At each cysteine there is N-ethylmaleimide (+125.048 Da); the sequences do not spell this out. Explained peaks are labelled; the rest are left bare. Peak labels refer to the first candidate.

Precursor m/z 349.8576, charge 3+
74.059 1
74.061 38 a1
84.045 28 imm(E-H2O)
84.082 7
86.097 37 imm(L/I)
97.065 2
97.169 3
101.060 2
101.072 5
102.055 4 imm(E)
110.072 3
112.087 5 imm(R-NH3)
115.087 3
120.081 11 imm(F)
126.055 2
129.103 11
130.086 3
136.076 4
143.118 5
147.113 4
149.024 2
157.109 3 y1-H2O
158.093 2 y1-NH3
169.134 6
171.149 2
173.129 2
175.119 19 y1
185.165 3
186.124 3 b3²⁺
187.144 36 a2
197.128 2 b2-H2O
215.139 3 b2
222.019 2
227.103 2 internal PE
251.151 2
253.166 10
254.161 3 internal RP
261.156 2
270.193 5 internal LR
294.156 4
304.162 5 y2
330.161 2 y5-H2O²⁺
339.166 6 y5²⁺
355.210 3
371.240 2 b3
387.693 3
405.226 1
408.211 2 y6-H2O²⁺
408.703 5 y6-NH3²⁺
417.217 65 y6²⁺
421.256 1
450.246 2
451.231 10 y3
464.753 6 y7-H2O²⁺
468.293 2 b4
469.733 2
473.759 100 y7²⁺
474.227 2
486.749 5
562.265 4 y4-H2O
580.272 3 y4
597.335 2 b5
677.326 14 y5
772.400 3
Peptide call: TLRPEFER (confidence 99%)
Modifications: none
Chemical formula: C46H74N14O14
Error: +0.1 ppm
Bond coverage: 7 of 7
Protein: LD36178p (gig, Q7K0T0)
Position in protein: 54-61
Stretches of unproven order: none

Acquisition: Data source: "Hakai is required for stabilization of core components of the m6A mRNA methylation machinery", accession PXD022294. The biological source of the sample is Drosophila melanogaster. The sample: strain: S2R+; material: cells; genotype: control knockdown (lacZ dsRNA). Proteins were digested with trypsin. Fragmentation was carried out by HCD, with Q Exactive Plus as the instrument.